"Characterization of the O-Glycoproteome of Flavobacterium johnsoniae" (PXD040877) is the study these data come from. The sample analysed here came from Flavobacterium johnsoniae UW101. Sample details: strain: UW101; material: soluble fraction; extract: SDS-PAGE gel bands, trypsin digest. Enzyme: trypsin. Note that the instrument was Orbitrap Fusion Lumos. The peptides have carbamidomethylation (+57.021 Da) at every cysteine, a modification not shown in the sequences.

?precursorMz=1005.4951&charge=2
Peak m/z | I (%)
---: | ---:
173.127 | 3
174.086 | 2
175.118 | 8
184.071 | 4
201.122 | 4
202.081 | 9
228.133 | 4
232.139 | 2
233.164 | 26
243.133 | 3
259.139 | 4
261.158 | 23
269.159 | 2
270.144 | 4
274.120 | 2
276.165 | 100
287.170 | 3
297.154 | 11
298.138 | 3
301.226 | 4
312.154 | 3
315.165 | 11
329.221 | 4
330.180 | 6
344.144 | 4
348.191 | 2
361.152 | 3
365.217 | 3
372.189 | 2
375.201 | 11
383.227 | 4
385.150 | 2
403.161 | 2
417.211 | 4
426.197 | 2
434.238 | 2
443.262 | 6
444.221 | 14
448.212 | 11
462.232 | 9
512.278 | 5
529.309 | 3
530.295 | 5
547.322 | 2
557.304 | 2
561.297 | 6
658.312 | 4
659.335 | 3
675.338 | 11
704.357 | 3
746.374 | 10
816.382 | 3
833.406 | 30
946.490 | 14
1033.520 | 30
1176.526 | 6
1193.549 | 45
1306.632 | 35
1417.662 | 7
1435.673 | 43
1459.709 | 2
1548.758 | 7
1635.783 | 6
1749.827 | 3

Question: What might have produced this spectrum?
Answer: FLNSIELCSLSANIGDTR (0.99)

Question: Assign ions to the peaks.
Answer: internal-SI-CO 173.127, internal-NS-CO 174.086, y1 175.118, internal-NS-H2O 184.071, internal-SI 201.122, internal-NS 202.081, internal-LN 228.133, a2 233.164, internal-IE 243.133, y2-NH3 259.139, b2 261.158, internal-LC 274.120, y2 276.165, internal-LNS-H2O 297.154, internal-LNS 315.165, internal-LCS 361.152, b3 375.201, internal-ELC-H2O 385.150, internal-ELC 403.161, a4 434.238, b4-H2O 444.221, y4 448.212, b4 462.232, b5-H2O 557.304, y5 561.297, y6-NH3 658.312, y6 675.338, b6 704.357, y7 746.374, y8-NH3 816.382, y8 833.406, y9 946.490, y10 1033.520, y11-NH3 1176.526, y11 1193.549, y12 1306.632, y13-H2O 1417.662, y13 1435.673, y14 1548.758, y15 1635.783, y16 1749.827